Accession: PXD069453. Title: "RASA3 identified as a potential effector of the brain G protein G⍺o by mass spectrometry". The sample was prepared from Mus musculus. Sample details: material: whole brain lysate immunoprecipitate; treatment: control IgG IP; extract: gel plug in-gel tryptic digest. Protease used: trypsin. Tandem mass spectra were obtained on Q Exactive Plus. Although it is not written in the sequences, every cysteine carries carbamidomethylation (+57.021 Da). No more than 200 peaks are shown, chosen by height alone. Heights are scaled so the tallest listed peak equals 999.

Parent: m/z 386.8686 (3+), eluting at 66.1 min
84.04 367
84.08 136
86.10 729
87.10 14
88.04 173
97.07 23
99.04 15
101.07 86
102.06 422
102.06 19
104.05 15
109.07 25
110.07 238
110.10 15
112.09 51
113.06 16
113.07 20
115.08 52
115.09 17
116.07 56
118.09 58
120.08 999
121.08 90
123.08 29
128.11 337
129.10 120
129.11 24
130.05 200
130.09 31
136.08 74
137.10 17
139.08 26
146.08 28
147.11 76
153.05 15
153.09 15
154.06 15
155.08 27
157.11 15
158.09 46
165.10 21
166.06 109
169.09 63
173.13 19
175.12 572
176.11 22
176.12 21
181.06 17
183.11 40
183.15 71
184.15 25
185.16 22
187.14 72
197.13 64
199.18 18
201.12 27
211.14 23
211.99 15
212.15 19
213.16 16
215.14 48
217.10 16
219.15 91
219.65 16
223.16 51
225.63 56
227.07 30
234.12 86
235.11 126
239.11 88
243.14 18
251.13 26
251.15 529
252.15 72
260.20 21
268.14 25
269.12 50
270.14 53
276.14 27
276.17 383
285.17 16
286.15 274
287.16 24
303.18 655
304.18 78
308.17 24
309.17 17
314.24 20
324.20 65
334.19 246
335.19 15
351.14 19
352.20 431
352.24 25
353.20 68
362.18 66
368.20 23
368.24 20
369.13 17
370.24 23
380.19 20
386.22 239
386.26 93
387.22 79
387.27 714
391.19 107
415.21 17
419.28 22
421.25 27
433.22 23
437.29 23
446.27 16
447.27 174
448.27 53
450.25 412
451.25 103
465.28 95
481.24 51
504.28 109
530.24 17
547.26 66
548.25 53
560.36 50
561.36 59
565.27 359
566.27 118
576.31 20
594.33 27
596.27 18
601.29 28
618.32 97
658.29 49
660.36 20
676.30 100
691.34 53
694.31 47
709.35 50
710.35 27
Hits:
1) IHTLEDFQR (99%)
Modified residues: none | Formula: C51H79N15O16 | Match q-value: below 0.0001 | Precursor neutral mass: 1157.584 Da | Residues the ladder does not order: I1-H2
Explained peaks: 120.08 is immonium F, 86.10 is immonium L/I, 303.18 is y2, 175.12 is y1, 251.15 is b2, 352.20 is b3, 102.06 is immonium E, 450.25 is y3, 84.04 is immonium E-H2O, 565.27 is y4, 286.15 is y2-NH3, 334.19 is b3-H2O, 110.07 is immonium H, 447.27 is b4-H2O, 88.04 is immonium D, 451.25 is y3 iso1, 676.30 is y5-H2O, 465.28 is b4, 121.08 is immonium F iso1, 239.11 is int(HT), 101.07 is immonium Q, 304.18 is y2 iso1, 252.15 is b2 iso1, 187.14 is int(TL-CO), 353.20 is b3 iso1, 547.26 is y4-H2O, 324.20 is a3, 197.13 is int(TL-H2O), 225.63 is y3++, 448.27 is b4-H2O iso1, 548.25 is y4-NH3, 691.34 is b6-H2O, 112.09 is immonium R-NH3, 223.16 is a2, 481.24 is int(HTLE), 709.35 is b6, 215.14 is int(TL), 694.31 is y5, 158.09 is y1-NH3, 276.14 is int(FQ), 594.33 is b5, 710.35 is b6 iso1, 287.16 is y2-NH3 iso1, 433.22 is y3-NH3, 437.29 is a4, 176.12 is y1 iso1, 576.31 is b5-H2O, 243.14 is int(LE), 285.17 is y2-H2O, 335.19 is b3-H2O iso1, 157.11 is y1-H2O, 87.10 is immonium L/I iso1